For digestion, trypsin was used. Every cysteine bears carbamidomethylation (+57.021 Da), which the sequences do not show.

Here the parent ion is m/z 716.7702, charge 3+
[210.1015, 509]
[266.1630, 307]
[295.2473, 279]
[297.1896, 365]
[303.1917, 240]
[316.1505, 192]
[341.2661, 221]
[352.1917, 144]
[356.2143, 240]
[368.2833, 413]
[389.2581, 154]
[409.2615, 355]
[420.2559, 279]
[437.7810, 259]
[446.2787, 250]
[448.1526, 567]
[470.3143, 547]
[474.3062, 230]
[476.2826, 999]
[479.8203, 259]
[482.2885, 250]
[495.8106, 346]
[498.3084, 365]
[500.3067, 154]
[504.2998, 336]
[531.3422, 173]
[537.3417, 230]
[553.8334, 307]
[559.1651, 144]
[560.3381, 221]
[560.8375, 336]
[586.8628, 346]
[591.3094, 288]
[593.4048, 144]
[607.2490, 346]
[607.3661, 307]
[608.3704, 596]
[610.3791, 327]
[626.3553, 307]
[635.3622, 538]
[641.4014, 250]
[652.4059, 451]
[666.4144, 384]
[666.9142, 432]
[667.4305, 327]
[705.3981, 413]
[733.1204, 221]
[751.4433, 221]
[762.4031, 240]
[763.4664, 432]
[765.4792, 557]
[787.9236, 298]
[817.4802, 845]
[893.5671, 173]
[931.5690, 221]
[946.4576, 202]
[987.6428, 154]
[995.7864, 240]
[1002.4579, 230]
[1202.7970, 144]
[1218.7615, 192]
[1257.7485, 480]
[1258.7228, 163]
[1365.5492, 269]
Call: RLVEHKKDVIILLDSITR (confidence 90%)
Modifications: none
Mass error: +4.5 ppm
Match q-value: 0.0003
Measured neutral mass: 2147.289 Da
Order not fixed by the main ion series: R1-E4, D8-I11, I16-R18
Peak identities: 476.28 y4 | 817.48 y7 | 635.36 b5 | 1257.75 y11 | 666.91 b11^2+ iso1 | 763.47 b6 | 666.41 b11^2+ | 498.31 b4 | 607.37 a5 | 591.31 y5 | 446.28 b7^2+ | 341.27 a3 | 316.15 internal LDS | 389.26 y3